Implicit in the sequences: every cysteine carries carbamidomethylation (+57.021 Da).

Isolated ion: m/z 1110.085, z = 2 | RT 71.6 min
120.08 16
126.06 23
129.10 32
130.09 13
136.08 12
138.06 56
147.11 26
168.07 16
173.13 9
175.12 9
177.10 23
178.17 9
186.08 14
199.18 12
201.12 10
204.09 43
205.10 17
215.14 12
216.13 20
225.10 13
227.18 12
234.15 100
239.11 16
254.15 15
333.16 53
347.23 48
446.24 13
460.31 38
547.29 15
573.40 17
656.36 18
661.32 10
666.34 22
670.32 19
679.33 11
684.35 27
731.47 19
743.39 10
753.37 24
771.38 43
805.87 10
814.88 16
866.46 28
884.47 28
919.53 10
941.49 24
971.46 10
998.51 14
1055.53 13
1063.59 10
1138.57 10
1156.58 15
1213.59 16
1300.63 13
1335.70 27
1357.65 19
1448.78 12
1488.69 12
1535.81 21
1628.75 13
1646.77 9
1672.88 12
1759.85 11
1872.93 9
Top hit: GFQLTHSLGGGTGSGMGTLLISK 50%; else GFQLTHSLGGGTGSGMGTLLLSK 50%
Labelled peaks, taking the likeliest candidate: 234.15 -> y2; 333.16 -> b3; 347.23 -> y3; 771.38 -> b7; 460.31 -> y4; 129.10 -> y1-18; 884.47 -> b8; 866.46 -> b8-18; 684.35 -> b6; 1335.70 -> y15; 147.11 -> y1; 753.37 -> b7-18; 941.49 -> b9; 177.10 -> a2; 666.34 -> b6-18; 1535.81 -> y17; 216.13 -> y2-18; 731.47 -> y7; 670.32 -> b15-18^2+; 1357.65 -> b15; 656.36 -> a6; 205.10 -> b2; 573.40 -> y5; 120.08 -> Imm-F; 814.88 -> b18-18^2+; 239.11 -> int TH; 547.29 -> b5; 1156.58 -> b12; 998.51 -> b10; 1628.75 -> b18-18; 1055.53 -> b11; 130.09 -> y1-17; 1300.63 -> b14; 225.10 -> int HS; 446.24 -> b4; 199.18 -> int LL-28; 1448.78 -> y16; 1488.69 -> b16; 227.18 -> int LL; 1672.88 -> y18; 215.14 -> int LT; 679.33 -> b15^2+; 1759.85 -> b19; 1063.59 -> y11; 201.12 -> int SL; 743.39 -> a7; 1138.57 -> b12-18; 919.53 -> y9; 1646.77 -> b18; 1872.93 -> b20; 173.13 -> int SL-28

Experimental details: Sample details: organism: Mus musculus; material: brain; treatment: sialidase. Protease: trypsin. For these measurements the instrument was Orbitrap Fusion Lumos and fragmentation was done by HCD.